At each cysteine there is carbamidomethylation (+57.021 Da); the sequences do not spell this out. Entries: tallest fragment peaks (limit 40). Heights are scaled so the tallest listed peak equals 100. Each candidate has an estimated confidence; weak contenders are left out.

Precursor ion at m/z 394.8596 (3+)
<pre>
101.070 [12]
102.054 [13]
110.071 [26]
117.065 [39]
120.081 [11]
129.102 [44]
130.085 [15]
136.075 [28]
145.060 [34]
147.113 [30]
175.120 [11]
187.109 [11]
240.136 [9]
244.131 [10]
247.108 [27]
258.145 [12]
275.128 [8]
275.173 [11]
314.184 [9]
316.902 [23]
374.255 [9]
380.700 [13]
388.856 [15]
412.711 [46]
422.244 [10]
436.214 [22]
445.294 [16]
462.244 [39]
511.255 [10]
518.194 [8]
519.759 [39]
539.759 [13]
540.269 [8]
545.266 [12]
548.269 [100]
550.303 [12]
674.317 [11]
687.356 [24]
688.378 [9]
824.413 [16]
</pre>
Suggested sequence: SGN(deam)VHHQFQK (99%)
PTMs: deamidation on N3
Molecular formula: C51H75N17O16
Precursor error: -0.7 ppm
Cleavages seen: 9 of 9
Order taken from the database: none
Peak labels:
| m/z | ion |
|---|---|
| 101.070 | immonium Q |
| 110.071 | immonium H |
| 117.065 | a(2) |
| 120.081 | immonium F |
| 129.102 | y(1)-H2O |
| 130.085 | y(1)-NH3 |
| 145.060 | b(2) |
| 147.113 | y(1) |
| 258.145 | y(2)-NH3 |
| 275.173 | y(2) |
| 388.856 | precursor-H2O 3+ |
| 412.711 | y(6) 2+ |
| 422.244 | y(3) |
| 462.244 | y(7) 2+ |
| 519.759 | y(8) 2+ |
| 539.759 | y(9)-NH3 2+ |
| 548.269 | y(9) 2+ |
| 550.303 | y(4) |
| 687.356 | y(5) |
| 824.413 | y(6) |

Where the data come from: The sample comes from Homo sapiens. The protease used was trypsin. Method used for fragmentation: HCD.